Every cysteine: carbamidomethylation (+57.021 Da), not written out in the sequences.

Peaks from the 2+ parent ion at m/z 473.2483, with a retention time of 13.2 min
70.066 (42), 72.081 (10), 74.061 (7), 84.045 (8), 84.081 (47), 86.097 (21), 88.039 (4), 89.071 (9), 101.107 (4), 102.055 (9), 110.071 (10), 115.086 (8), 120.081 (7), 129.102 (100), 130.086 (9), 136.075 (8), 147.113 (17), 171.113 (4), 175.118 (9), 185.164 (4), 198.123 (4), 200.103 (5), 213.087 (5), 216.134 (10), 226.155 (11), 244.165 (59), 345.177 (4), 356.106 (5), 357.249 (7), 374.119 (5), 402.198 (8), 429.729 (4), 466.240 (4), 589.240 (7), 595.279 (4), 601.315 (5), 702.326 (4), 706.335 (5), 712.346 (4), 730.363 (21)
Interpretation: SKEEDIPK, confident, 99%
Modified residues: none
Calculated monoisotopic mass: 944.4815 Da
Precursor mass error: +0.6 ppm
Intensity explained: 79%
Bonds covered: 6 of 7
From protein: Thioredoxin-related transmembrane protein 1,Thioredoxin-related transmembrane protein 4 (MEDL_69172, A0A8S3VL69)
Residues: 229-236
Neutral mass: 944.482 Da
Cleavage: one end was not made by the enzyme
Order not shown by the fragments: E4-D5
Annotation:
70.066 42 immonium P
72.081 10 ?
74.061 7 ?
84.045 8 immonium E-18
84.081 47 immonium K-17
86.097 21 immonium L/I
88.039 4 immonium D
89.071 9 ?
101.107 4 immonium K
102.055 9 immonium E
110.071 10 ?
115.086 8 ?
120.081 7 ?
129.102 100 y1-18
130.086 9 y1-17
136.075 8 ?
147.113 17 y1
171.113 4 ?
175.118 9 ?
185.164 4 ?
198.123 4 b2-18
200.103 5 ?
213.087 5 ?
216.134 10 b2
226.155 11 y2-18
244.165 59 y2
345.177 4 b3
356.106 5 EED-18 internal
357.249 7 y3
374.119 5 EED internal
402.198 8 ?
429.729 4 y7^2
466.240 4 ?
589.240 7 b5
595.279 4 ?
601.315 5 y5
702.326 4 b6
706.335 5 ?
712.346 4 y6-18
730.363 21 y6

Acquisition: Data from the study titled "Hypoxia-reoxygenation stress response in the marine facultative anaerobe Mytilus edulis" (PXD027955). The biological material was derived from Mytilus edulis. The sample: material: digestive gland mitochondria; extract: phosphoprotein enrichment; treatment: normoxic control. Proteins were subjected to digestion with trypsin. Tandem mass spectra were obtained on Q Exactive.